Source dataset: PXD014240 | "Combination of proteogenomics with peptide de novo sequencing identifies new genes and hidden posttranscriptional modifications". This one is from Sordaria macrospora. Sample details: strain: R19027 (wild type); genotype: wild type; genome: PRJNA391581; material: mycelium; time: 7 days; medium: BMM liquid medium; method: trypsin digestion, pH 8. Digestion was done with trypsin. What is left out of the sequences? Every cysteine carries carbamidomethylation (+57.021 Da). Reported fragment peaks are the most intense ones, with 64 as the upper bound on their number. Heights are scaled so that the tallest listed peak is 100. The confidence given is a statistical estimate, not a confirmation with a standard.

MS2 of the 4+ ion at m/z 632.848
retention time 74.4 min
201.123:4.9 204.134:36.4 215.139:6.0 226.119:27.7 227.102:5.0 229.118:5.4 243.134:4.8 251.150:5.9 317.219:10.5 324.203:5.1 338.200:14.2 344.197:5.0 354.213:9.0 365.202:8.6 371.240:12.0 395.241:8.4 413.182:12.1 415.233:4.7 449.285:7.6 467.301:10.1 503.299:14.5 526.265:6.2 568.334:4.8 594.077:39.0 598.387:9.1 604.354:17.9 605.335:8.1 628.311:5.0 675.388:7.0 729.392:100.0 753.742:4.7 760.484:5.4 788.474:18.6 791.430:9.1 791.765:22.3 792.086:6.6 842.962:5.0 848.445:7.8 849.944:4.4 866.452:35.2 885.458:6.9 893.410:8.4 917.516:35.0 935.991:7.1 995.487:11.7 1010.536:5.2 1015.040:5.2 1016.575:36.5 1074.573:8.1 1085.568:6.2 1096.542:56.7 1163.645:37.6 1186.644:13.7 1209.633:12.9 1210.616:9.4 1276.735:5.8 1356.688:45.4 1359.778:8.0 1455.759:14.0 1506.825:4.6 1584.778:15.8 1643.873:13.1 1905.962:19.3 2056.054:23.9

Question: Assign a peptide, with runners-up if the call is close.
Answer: GVPQKLHALEVFLTEHPEWIGK - 0.99

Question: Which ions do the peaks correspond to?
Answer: 201.123 [int EV-CO], 204.134 [y2], 215.139 [int LT], 226.119 [int PQ], 227.102 [int PE], 229.118 [int EV], 243.134 [int LE], 251.150 [int LH], 317.219 [y3], 354.213 [int PQK], 365.202 [y6 2+], 413.182 [int PEW], 467.301 [int PQKL], 503.299 [y4], 526.265 [int PEWI], 604.354 [int PQKLH], 729.392 [y6], 791.430 [y20 3+], 791.765 [y20 3+ isotope], 848.445 [y7-H2O], 866.452 [y7], 995.487 [y8], 1096.542 [y9], 1186.644 [y20 2+], 1209.633 [y10], 1356.688 [y11], 1455.759 [y12], 1584.778 [y13], 1905.962 [y16]

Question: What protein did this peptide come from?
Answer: Trehalose-6-phosphate synthase (SMACR_06043, A0A8S8ZHB7), residues 294 to 315.

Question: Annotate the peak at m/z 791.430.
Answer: Ion y20 3+ is the peak at m/z 791.430: the last 20 residues (PQKLHALEVFLTEHPEWIGK), charge 3+.

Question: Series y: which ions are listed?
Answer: y2, y3, y4, y6, y7, y8, y9, y10, y11, y12, y13, y16 and y20.